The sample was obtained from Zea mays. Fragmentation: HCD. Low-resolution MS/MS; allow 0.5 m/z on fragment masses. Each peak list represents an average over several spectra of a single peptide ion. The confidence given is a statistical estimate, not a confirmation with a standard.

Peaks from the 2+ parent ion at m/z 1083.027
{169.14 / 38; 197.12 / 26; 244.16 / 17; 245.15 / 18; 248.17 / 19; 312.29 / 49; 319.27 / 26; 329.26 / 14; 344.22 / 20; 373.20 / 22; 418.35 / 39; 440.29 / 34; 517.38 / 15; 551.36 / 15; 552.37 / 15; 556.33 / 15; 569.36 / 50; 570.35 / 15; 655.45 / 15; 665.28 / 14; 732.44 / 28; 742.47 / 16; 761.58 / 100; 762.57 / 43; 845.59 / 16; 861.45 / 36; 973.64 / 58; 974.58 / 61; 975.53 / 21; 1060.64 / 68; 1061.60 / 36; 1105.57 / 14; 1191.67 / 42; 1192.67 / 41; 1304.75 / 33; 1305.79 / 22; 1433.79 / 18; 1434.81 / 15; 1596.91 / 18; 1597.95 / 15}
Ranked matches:
1. PVDQEYELMSPDPFVVATK	high
Molecular formula: C98H149N21O32S
Calculated mass: 2164.0398 Da
Matched intensity: 82%
Residues whose order the peaks leave open: P1-V2, P11-D12, P13-F14, T18-K19
Explained peaks: 248.17 [y2]; 319.27 [y3]; 418.35 [y4]; 517.38 [y5]; 761.58 [y7]; 973.64 [y9]; 1060.64 [y10]; 1191.67 [y11]; 1304.75 [y12]; 1433.79 [y13]; 1596.91 [y14]; 197.12 [b2]; 312.29 [b3]; 440.29 [b4]; 569.36 [b5]; 732.44 [b6]; 861.45 [b7]; 974.58 [b8]; 1105.57 [b9]; 551.36 [b5-H2O]; 552.37 [b5-NH3]; 169.14 [a2]; 570.35 [b5 isotope]; 762.57 [y7 isotope]; 975.53 [b8 isotope]; 1061.60 [y10 isotope]; 1305.79 [y12 isotope]; 1434.81 [y13 isotope]; 1597.95 [y14 isotope]